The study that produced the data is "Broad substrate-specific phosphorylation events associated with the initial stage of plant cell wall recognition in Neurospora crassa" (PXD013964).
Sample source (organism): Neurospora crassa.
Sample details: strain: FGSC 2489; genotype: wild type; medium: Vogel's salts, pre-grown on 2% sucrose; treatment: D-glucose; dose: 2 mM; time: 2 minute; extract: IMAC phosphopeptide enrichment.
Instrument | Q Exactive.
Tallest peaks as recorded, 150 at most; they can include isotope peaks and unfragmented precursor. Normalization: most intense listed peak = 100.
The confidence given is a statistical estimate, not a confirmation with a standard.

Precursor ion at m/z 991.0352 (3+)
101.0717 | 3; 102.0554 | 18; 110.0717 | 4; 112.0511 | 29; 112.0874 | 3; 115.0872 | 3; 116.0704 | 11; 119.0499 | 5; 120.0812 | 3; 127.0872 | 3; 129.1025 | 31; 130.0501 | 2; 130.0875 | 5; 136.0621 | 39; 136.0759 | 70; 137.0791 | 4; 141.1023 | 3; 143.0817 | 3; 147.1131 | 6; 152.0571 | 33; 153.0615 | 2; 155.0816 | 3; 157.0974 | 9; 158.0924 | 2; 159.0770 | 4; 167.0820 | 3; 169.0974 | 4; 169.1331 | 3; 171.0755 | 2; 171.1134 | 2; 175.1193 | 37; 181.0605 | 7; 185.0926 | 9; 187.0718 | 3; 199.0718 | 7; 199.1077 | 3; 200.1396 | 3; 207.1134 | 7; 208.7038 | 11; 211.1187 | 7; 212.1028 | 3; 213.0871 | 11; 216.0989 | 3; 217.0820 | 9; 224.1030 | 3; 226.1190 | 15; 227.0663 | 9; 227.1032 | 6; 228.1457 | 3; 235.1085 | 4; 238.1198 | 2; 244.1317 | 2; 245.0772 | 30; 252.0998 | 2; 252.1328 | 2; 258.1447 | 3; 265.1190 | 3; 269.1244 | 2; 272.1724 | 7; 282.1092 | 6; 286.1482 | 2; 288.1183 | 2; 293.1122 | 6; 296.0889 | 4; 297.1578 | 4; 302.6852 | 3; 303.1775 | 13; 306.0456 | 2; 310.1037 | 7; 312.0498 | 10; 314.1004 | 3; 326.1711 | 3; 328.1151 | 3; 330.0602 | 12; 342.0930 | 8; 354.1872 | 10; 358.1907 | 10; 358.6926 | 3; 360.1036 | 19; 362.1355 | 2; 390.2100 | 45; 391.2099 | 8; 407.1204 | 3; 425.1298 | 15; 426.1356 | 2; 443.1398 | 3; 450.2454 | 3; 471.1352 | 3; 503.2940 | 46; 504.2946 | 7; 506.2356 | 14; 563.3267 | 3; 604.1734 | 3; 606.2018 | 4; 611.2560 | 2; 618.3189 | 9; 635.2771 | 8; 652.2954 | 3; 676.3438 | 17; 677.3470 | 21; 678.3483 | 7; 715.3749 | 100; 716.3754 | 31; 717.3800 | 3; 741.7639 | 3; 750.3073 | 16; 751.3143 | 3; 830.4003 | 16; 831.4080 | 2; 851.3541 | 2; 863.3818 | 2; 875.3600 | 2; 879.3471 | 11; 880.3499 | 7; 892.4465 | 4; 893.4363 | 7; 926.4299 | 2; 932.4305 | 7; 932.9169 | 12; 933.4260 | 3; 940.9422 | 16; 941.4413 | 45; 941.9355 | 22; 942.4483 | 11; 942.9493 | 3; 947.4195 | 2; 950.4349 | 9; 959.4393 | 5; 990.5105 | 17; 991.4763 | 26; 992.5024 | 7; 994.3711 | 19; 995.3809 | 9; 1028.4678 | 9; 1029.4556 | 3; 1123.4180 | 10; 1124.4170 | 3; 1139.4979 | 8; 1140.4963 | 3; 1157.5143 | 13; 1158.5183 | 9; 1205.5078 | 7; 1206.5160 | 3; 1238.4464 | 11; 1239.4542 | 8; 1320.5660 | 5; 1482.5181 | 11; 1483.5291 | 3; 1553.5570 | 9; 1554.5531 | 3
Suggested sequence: ARYDEDEDEDEDAYES[Phospho]EDPDLSQR - 0.99
Formula: C116H168N31O59P
Error: +0.0 ppm
Matched intensity: 58%
Bond coverage: 18 of 23
Observed mass: 2970.084 Da
Marked peaks:
y6: 715.3749
immonium Y: 136.0759
y4: 503.2940
y8-H2O: 941.4413
y3: 390.2100
y1: 175.1193
y6 iso1: 716.3754
internal DE: 245.0772
internal DED: 360.1036
b8: 994.3711
immonium E: 102.0554
b6: 750.3073
y7: 830.4003
b4: 506.2356
y2: 303.1775
y10-H3PO4: 1157.5143
b7: 879.3471
b12: 1482.5181
b10: 1238.4464
y8-H2O iso1: 942.4483
internal DP: 213.0871
b9: 1123.4180
y6++: 358.1907
b13: 1553.5570
internal DE-H2O: 227.0663
internal DE-CO: 217.0820
y5: 618.3189
y9-H3PO4: 1028.4678
y10-H3PO4 iso1: 1158.5183
internal DP-CO: 185.0926
b8 iso1: 995.3809
y3 iso1: 391.2099
b5: 635.2771
b10 iso1: 1239.4542
internal DED-H2O: 342.0930
internal AY-CO: 207.1134
b2-NH3: 211.1187
y4 iso1: 504.2946
b7 iso1: 880.3499
internal YE: 293.1122
y11-H3PO4: 1320.5660
y8: 959.4393
immonium Y iso1: 137.0791
internal AY: 235.1085
internal DA-CO: 159.0770
b12 iso1: 1483.5291
immonium R-NH3: 112.0874
b6 iso1: 751.3143
b9 iso1: 1124.4170
y6 iso2: 717.3800
y6++ iso1: 358.6926
b2: 228.1457
internal SQ: 216.0989
immonium Q: 101.0717
internal DA: 187.0718
y9-H3PO4 iso1: 1029.4556
internal YE-CO: 265.1190
internal DPD: 328.1151
internal PDL: 326.1711
b12++: 741.7639
b13 iso1: 1554.5531
y1-NH3: 158.0924
y7 iso1: 831.4080
a7: 851.3541
y2-NH3: 286.1482